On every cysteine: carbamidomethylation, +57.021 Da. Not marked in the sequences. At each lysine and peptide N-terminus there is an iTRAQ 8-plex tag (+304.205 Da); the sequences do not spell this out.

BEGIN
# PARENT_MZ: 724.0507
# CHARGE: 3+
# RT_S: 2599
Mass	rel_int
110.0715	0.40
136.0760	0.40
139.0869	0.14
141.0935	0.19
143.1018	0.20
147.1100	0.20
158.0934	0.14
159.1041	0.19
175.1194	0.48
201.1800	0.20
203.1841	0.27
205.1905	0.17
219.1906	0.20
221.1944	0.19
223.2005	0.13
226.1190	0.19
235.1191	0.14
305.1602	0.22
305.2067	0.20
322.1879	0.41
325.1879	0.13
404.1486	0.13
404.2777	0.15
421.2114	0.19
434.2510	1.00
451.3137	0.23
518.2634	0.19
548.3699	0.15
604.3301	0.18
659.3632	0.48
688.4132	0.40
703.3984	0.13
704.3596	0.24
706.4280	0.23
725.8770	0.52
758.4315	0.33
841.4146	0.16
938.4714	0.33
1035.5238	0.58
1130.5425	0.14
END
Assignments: {"imm(H)": 110.0715, "imm(Y)": 136.0760, "y1-NH3": 158.0934, "y1": 175.1194, "int. PQ": 226.1190, "int. PH": 235.1191, "int. PQV": 325.1879, "y7(2+)": 421.2114, "b1": 434.2510, "y9(2+)": 518.2634, "b3": 659.3632, "y6": 704.3596, "b4": 758.4315, "y7": 841.4146, "y8": 938.4714, "y9": 1035.5238}
Suggested sequence: EPQVYTLPPHAEELSR [0.99]
Theoretical neutral mass: 2169.1373 Da; Explained intensity: 51%; Bond coverage: 8 of 15; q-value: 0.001; Observed mass: 2169.130 Da

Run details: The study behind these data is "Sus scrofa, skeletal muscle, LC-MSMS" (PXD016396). Source species: Sus scrofa domesticus. Recorded for this sample: run type: fraction series; strain: Duroc x Landrace x Large White crossbred; material: longissimus dorsi skeletal muscle; multiplexed diets: control (1.31% lysine), lysine deficiency (0.83% lysine), lysine rescue, pooled reference; fraction: 12. Protease for the digest: trypsin. Instrument: Orbitrap Fusion; fragmentation: HCD.